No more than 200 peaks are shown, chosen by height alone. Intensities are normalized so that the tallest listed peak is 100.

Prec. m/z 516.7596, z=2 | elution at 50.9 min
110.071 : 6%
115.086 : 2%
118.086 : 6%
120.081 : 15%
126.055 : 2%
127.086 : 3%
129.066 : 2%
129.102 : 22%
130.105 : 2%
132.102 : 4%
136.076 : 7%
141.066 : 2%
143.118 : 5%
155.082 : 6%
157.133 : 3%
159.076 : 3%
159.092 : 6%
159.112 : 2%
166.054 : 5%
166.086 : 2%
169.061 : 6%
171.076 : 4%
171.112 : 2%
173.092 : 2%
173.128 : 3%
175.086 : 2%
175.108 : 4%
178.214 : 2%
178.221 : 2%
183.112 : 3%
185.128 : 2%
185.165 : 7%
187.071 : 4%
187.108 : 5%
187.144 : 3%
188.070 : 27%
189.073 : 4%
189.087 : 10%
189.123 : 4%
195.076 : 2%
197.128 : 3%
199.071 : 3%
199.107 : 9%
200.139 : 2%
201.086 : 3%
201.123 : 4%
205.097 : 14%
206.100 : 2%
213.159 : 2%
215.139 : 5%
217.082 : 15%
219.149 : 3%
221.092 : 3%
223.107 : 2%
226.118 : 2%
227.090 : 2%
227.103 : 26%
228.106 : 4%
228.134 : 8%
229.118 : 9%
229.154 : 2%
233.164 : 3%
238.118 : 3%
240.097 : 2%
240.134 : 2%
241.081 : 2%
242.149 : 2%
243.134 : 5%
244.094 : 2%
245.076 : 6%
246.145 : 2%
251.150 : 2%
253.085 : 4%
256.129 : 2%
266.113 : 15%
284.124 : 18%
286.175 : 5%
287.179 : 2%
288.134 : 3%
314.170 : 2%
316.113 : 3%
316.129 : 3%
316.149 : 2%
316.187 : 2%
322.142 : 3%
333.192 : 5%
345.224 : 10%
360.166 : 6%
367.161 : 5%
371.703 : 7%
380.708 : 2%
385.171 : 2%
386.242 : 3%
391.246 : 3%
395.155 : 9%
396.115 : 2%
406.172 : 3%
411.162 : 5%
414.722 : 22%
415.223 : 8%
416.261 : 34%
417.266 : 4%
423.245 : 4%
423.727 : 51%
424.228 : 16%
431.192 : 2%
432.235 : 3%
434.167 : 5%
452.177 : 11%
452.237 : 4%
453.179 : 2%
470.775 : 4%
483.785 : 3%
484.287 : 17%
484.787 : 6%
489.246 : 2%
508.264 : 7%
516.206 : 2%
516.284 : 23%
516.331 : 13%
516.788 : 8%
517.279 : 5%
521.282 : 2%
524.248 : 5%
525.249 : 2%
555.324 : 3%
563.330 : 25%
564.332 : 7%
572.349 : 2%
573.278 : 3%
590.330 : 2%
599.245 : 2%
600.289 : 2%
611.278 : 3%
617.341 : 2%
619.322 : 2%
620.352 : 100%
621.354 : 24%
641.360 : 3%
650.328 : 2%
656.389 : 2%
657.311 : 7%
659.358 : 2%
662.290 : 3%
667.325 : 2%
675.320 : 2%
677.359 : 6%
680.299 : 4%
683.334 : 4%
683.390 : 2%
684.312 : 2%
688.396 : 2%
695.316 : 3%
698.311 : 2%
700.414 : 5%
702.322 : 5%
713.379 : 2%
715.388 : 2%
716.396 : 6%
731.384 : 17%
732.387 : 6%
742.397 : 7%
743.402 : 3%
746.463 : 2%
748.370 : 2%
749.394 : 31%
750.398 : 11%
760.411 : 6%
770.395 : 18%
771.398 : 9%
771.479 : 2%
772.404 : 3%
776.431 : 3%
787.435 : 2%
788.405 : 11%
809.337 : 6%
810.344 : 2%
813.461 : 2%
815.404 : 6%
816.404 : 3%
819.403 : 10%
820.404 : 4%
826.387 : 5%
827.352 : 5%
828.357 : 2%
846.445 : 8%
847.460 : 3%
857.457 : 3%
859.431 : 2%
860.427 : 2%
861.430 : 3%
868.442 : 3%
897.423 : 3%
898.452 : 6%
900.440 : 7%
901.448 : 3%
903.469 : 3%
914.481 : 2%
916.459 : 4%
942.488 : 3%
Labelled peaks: 118.086 -> y1 +V, 189.123 -> y2 +A, 345.224 -> y3 +R, 416.261 -> y4 +A, 563.330 -> y5 +F, 620.352 -> y6 +G, 749.394 -> y7 +E, 846.445 -> y8 +P, 423.727 -> y8²⁺, 903.469 -> y9 +G, 452.237 -> y9²⁺, 187.071 -> b2 +EG, 284.124 -> b3 +P, 171.112 -> y2-H2O, 731.384 -> y7-H2O, 414.722 -> y8-H2O²⁺, 169.061 -> b2-H2O, 266.113 -> b3-H2O, 395.155 -> b4-H2O, 452.177 -> b5-H2O, 599.245 -> b6-H2O, 826.387 -> b8-H2O, 897.423 -> b9-H2O, 159.076 -> a2, 256.129 -> a3, 127.086 -> internal-GP-CO, 155.082 -> internal-GP, 199.107 -> internal-PE-CO, 205.097 -> internal-GF, 227.103 -> internal-PE, 431.192 -> internal-PEGF, 432.235 -> internal-GFAR, 120.081 -> immonium F, 206.100 -> internal-GF isotope, 228.106 -> internal-PE isotope, 415.223 -> y8-H2O²⁺ isotope, 417.266 -> y4 isotope, 424.228 -> y8²⁺ isotope, 453.179 -> b5-H2O isotope, 564.332 -> y5 isotope, 621.354 -> y6 isotope, 732.387 -> y7-H2O isotope, 750.398 -> y7 isotope
Candidate: EGPEGFARAV (prob. 99%)
Precursor error: +1.0 ppm | Share of listed intensity explained: 46% | Bond coverage: 9 of 9 | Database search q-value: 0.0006

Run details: Sample from Homo sapiens. Recorded for this sample: extract: HLA-I bound peptides (immunoprecipitation). The peptides went into the measurement without being digested by a protease. Setup: Orbitrap Fusion Lumos, HCD.